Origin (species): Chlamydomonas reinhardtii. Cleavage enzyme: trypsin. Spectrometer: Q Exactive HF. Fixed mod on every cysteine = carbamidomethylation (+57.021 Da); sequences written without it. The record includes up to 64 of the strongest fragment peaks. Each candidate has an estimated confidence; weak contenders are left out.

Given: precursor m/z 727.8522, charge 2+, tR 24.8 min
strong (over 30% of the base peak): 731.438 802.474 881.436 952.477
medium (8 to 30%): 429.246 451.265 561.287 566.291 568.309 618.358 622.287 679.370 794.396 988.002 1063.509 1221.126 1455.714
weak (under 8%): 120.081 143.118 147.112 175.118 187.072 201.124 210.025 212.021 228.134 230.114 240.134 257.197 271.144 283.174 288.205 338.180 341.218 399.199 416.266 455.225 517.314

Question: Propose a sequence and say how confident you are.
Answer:
1) LGGM[Oxidation]QASDIDIYR 99%

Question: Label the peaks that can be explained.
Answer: 881.44 y7, 952.48 y8, 679.37 y5, 1063.51 y9-NH3, 794.40 y6, 451.27 y3, 566.29 y4, 175.12 y1, 228.13 b3, 338.18 y2, 143.12 a2